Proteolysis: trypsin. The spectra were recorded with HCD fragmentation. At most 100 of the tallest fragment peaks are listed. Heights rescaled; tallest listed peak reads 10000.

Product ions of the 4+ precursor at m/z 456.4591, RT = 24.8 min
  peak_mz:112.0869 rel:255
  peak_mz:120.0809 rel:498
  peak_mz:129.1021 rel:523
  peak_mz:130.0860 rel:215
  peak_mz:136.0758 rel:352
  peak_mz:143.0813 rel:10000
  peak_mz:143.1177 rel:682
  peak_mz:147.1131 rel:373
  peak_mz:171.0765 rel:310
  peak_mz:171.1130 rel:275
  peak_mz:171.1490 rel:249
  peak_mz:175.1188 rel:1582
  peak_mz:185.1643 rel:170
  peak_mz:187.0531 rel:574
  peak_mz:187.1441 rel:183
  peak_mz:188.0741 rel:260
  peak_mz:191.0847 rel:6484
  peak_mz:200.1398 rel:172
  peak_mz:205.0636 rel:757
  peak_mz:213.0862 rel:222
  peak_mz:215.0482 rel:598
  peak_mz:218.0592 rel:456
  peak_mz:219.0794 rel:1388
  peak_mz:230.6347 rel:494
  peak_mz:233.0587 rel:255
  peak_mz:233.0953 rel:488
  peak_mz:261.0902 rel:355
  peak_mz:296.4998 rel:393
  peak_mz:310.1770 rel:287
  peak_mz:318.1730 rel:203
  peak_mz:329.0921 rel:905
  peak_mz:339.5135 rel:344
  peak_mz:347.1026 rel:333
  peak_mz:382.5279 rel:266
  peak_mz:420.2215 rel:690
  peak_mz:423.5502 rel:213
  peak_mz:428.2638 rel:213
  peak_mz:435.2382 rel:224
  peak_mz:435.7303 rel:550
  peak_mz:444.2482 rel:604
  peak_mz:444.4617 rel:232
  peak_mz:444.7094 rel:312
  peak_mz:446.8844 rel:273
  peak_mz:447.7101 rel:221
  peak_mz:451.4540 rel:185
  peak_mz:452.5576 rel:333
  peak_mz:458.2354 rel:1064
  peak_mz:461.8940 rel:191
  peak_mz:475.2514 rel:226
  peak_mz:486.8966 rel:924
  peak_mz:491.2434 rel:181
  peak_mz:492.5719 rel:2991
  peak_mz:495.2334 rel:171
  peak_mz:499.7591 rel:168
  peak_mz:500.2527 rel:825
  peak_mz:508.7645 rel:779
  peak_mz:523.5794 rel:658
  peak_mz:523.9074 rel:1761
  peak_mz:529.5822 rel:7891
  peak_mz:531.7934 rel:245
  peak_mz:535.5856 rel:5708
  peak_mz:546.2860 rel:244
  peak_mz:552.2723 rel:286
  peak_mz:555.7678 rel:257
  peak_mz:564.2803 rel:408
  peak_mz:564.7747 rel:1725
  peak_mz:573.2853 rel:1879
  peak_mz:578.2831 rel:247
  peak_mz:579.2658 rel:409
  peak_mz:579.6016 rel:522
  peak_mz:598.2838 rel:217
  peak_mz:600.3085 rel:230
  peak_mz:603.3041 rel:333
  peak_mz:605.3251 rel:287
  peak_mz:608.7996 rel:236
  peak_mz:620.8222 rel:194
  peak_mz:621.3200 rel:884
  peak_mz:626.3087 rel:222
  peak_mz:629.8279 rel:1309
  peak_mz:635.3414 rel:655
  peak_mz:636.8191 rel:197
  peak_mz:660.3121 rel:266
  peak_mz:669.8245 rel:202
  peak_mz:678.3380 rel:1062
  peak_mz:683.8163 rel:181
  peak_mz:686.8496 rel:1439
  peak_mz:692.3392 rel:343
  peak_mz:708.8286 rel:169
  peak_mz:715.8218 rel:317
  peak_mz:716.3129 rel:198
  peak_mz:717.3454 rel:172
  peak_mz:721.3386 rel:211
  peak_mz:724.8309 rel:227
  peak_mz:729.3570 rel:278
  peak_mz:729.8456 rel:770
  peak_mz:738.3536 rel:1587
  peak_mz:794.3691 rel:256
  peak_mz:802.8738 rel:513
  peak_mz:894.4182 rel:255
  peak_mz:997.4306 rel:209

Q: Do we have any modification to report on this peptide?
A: Modifications to report: none.

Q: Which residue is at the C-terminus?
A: Arginine, symbol R.

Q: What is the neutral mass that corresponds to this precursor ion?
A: 1821.807 Da; that is (m/z − 1.00728) times 4.

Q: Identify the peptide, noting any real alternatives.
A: SMECNLEEARAERER - 0.99

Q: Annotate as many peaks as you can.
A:
112.09,immonium R-NH3
175.12,y1
191.08,a2
205.06,internal EC-CO
215.05,internal EC-H2O
218.06,internal CN
219.08,b2
230.63,y3++
233.06,internal EC
233.10,internal ME-CO
261.09,internal ME
296.50,y7+++
329.09,internal ECN-H2O
339.51,y8+++
347.10,internal ECN
382.53,y9+++
420.22,y10+++
435.24,y7-H2O++
435.73,y7-NH3++
444.25,y7++
458.24,y11+++
492.57,y12+++
499.76,y8-H2O++
500.25,y8-NH3++
508.76,y8++
535.59,y13+++
564.28,y9-H2O++
564.77,y9-NH3++
573.29,y9++
579.27,y14+++
579.60,y14+++ 13C
620.82,y10-H2O++
621.32,y10-NH3++
629.83,y10++
678.34,y11-NH3++
686.85,y11++
729.85,y12-NH3++
738.35,y12++
794.37,y13-NH3++
802.87,y13++

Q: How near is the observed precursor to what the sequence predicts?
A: The theoretical value, m/z 456.4597, yields a relative error of -1.4 ppm.